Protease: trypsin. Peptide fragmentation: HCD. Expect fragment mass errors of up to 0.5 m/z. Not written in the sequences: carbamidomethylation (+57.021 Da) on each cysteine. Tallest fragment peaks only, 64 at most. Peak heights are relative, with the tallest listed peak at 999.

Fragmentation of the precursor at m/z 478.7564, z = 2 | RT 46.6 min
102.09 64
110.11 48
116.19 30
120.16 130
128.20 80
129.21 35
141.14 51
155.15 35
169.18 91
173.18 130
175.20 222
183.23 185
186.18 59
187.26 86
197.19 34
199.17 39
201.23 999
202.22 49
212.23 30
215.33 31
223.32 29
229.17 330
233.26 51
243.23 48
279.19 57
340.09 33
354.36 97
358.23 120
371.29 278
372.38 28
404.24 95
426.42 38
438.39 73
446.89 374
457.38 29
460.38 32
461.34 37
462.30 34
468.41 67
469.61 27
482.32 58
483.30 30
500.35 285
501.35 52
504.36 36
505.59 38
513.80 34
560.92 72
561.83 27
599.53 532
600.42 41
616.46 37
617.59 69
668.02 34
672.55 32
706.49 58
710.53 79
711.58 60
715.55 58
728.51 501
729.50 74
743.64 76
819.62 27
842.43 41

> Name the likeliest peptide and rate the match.
DLEVEPVR (0.99)

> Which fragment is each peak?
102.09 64 none
110.11 48 none
116.19 30 none
120.16 130 none
128.20 80 none
129.21 35 none
141.14 51 none
155.15 35 none
169.18 91 none
173.18 130 none
175.20 222 y(1)
183.23 185 none
186.18 59 none
187.26 86 none
197.19 34 none
199.17 39 none
201.23 999 a(2)
202.22 49 none
212.23 30 none
215.33 31 none
223.32 29 none
229.17 330 b(2)
233.26 51 none
243.23 48 none
279.19 57 none
340.09 33 none
354.36 97 y(3)-NH3
358.23 120 b(3)
371.29 278 y(3)
372.38 28 y(3) 13C
404.24 95 none
426.42 38 none
438.39 73 none
446.89 374 none
457.38 29 b(4)
460.38 32 none
461.34 37 none
462.30 34 none
468.41 67 none
469.61 27 none
482.32 58 y(4)-H2O
483.30 30 none
500.35 285 y(4)
501.35 52 y(4) 13C
504.36 36 none
505.59 38 none
513.80 34 none
560.92 72 none
561.83 27 none
599.53 532 y(5)
600.42 41 y(5) 13C
616.46 37 none
617.59 69 none
668.02 34 none
672.55 32 none
706.49 58 none
710.53 79 y(6)-H2O
711.58 60 none
715.55 58 none
728.51 501 y(6)
729.50 74 y(6) 13C
743.64 76 none
819.62 27 none
842.43 41 none

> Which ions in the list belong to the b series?
b2, b3 and b4.

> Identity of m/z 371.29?
The ion y(3) gives the peak at m/z 371.29; it corresponds to the last 3 residues (PVR), charge 1+.

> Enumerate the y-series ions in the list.
y1, y3, y4, y5 and y6.

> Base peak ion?
Assignment for m/z 201.23: a(2), i.e. the first 2 residues (DL), charge 1+, minus CO.